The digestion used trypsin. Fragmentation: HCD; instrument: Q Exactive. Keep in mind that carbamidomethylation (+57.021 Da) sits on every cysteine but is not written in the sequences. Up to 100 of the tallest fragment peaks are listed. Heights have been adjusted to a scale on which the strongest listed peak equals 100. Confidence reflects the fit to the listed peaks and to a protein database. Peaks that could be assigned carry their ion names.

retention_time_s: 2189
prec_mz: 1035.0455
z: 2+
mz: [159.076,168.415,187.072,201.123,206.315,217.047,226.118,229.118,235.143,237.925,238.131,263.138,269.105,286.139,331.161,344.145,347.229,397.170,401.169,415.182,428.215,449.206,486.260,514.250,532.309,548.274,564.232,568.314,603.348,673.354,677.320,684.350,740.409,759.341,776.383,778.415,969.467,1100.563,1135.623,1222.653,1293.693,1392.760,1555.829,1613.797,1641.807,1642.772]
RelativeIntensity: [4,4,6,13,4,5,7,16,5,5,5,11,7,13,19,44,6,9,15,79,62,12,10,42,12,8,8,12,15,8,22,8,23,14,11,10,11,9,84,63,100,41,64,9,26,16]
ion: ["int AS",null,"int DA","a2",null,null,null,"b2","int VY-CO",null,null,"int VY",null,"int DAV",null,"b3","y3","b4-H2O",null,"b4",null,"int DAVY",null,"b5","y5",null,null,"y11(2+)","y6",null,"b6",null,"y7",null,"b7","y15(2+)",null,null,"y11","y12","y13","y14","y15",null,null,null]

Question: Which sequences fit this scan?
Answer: DIDAVYVASPNALHAGQSIK
Confidence in the match: 0.90
Lower-ranked matches: none

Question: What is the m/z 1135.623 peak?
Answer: m/z 1135.623 = y11; the last 11 residues (PNALHAGQSIK), charge 1+.

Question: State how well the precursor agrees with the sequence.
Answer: Since the calculated m/z is 1035.0367, the error works out to +8.5 ppm.

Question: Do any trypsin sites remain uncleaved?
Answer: There are none.

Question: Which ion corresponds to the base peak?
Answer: m/z 1293.693, ion y13, the last 13 residues (ASPNALHAGQSIK), charge 1+.